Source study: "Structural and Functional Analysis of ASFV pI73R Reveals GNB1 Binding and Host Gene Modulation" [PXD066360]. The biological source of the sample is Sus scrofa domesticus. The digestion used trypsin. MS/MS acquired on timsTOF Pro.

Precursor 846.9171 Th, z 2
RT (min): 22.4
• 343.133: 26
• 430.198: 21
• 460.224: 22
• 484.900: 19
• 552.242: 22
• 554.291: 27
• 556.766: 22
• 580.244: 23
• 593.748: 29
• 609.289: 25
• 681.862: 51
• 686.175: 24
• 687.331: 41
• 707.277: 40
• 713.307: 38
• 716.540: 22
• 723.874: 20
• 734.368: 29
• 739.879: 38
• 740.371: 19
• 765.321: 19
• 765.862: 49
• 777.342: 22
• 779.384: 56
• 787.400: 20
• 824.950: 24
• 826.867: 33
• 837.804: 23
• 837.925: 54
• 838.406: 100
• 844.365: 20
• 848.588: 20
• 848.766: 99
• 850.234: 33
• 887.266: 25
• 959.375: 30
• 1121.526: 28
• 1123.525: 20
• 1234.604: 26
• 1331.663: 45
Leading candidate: SQDKLDQVSSEISEK - 0.90
Chemical formula: C69H117N19O30
Calculated mass: 1691.8214 Da
Explained intensity: 31%
Backbone bonds with an ion: 6 of 14
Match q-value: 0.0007
Observed mass: 1691.820 Da
Ions assigned: {"y7": 779.384, "y10": 1121.526, "y11": 1234.604, "y12 2+": 681.862, "b6": 687.331, "b11 2+": 609.289, "b5-H2O": 554.291, "prec-H2O 2+": 837.925, "prec-NH3 2+": 838.406}